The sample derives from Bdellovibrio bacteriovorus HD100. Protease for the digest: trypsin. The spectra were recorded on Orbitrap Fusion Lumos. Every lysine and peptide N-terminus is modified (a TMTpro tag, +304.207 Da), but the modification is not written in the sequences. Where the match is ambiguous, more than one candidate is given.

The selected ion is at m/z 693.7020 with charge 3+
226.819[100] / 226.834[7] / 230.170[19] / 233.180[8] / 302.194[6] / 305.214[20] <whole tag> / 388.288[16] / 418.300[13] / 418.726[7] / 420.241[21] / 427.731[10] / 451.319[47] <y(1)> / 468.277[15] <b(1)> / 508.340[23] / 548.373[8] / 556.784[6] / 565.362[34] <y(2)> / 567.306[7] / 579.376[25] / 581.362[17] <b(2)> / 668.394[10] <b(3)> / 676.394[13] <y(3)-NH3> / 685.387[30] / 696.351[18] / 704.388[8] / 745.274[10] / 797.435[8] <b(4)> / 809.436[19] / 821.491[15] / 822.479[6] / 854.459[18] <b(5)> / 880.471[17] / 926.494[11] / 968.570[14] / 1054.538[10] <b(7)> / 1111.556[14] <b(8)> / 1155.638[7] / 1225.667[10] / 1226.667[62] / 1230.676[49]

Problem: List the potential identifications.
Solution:
#1 YLSEGAEGFGAQNK, probability 99%
Looks chimeric with: DFELAGK (2+), giving y(2) 508.340, b(2) 567.306, y(3) 579.376, b(3) 696.351, b(4) 809.436, b(5) 880.471, y(6) 968.570